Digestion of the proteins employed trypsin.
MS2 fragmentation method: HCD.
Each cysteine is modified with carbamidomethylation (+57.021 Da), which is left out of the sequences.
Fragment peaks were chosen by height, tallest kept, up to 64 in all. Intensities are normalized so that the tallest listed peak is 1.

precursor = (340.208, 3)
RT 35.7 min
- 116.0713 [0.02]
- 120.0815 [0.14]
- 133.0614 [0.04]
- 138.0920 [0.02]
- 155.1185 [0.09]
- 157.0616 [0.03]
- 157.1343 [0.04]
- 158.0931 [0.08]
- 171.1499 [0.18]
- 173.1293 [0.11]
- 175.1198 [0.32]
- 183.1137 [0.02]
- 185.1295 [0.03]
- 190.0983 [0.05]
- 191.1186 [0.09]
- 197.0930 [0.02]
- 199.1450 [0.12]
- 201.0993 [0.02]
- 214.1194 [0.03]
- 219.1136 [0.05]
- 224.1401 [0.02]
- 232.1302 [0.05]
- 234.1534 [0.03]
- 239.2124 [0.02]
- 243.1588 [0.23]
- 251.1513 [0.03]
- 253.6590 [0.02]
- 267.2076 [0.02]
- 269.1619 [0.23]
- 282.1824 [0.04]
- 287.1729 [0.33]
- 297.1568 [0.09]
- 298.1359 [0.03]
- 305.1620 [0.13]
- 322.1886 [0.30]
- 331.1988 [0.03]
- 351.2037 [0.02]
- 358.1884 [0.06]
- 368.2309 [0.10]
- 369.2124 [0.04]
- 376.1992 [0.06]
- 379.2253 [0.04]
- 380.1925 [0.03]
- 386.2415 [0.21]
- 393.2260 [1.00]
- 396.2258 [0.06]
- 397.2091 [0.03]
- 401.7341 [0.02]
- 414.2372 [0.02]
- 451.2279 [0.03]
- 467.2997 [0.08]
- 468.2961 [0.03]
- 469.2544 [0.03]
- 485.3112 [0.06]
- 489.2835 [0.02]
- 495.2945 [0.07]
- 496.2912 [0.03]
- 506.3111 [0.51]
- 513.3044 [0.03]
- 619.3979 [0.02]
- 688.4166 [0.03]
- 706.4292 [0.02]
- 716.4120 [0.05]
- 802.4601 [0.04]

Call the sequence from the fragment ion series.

For the precursor at m/z 340.208 in charge state 3+, the neutral mass is 1017.602 Da.

y ladder from the C-terminus, baseline water + proton = 19.018:
y1 175.1198: +156.1020 = R
y2 322.1886: +147.0688 = F
y3 393.2260: +71.0374 = A
y4 506.3111: +113.0851 = L/I
y5 619.3979: +113.0868 = L/I
y6 706.4292: +87.0313 = S
Whole peptide (MH+) minus the last y ion: 312.18 = an unresolved gap

The b-ion series, read from the N-terminus, with a start of 1.007 (one proton):
b2 199.1450: +198.1377 = a mass that would fit V + V
b? 513.3044: +314.1594 = a gap that fits K + W (order open)

From b 199.1450, y 706.4292 and the neutral mass: 114.04 = N

From these steps alone: <198.1377>NSLLAFR. Any L could be I.

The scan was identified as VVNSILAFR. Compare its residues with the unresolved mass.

VV weighs 198.137, for the gap of 198.1377.
Peptide mass: 1017.597 Da (calculated).

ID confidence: 99%
Ion assignments: y1+ at 175.12, y2+ at 322.19, y3+ at 393.23, y4+ at 506.31, y4++ at 253.66, y5+ at 619.40, y6+ at 706.43, b2+ at 199.15, b5+ at 513.30, y1-NH3+ at 158.09, y2-NH3+ at 305.16, y3-NH3+ at 376.20, y4-NH3+ at 489.28, y6-H2O+ at 688.42, y7-H2O+ at 802.46, y7-H2O++ at 401.73, b5-H2O+ at 495.29, a2+ at 171.15, a5+ at 485.31, LA-CO internal at 157.13, LA internal at 185.13, AF-CO internal at 191.12, VN internal at 214.12, AF internal at 219.11, VNSI internal at 414.24, imm(F) at 120.08